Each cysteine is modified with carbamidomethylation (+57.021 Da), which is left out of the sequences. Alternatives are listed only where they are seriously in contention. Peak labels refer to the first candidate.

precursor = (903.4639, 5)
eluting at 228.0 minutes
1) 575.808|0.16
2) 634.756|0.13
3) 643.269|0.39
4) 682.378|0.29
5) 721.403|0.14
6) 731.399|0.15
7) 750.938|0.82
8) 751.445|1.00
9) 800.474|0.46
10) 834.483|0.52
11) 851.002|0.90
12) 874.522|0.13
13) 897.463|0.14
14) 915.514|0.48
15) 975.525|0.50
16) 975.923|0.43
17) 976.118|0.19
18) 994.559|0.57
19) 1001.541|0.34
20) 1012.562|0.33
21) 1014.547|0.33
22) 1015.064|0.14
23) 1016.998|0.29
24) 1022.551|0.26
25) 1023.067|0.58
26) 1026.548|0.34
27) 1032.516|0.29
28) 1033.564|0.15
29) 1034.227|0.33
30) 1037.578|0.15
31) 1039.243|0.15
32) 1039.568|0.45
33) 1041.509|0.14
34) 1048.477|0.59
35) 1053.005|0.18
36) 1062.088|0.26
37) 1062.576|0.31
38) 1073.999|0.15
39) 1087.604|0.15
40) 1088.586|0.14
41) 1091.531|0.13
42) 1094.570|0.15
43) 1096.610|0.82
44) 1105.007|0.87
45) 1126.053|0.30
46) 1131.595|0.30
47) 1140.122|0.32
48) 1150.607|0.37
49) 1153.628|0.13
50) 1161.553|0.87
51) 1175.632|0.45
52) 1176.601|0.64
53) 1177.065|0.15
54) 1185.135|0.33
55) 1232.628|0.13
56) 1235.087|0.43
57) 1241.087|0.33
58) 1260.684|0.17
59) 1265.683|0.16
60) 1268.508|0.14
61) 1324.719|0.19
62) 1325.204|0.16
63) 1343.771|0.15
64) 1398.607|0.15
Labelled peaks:
* 750.938 = y13^2+
* 800.474 = y14^2+
* 851.002 = y15^2+
* 915.514 = y16^2+
* 994.559 = y18^2+
* 1023.067 = y19^2+
* 682.378 = y19^3+
* 1096.610 = y20^2+
* 731.399 = y20^3+
* 1001.541 = y27^3+
* 1039.243 = y28^3+
* 643.269 = b11^2+
* 1398.607 = b12
* 1048.477 = b18^2+
* 1105.007 = b19^2+
* 1161.553 = b20^2+
* 1235.087 = b21^2+
* 1091.531 = b30^3+
* 1014.547 = y19-NH3^2+
* 1087.604 = y20-H2O^2+
* 1268.508 = b11-NH3
* 634.756 = b11-NH3^2+
* 751.445 = y13^2+ 13C
Potential peptides: {"(pyro)-QDPLSHFNM(ox)DTLLMTTHNLLFGGTETVGTTLRHAFLILMK": 0.80, "(pyro)-QDPLSHFNMDTLLM(ox)TTHNLLFGGTETVGTTLRHAFLILMK": 0.05}
Too few site-determining ions to place the modification firmly.

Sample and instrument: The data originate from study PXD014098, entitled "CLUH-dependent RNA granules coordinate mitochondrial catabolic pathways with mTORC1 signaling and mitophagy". The biological material was derived from Mus musculus. The protease used was trypsin. Instrument = Q Exactive; fragmentation = HCD.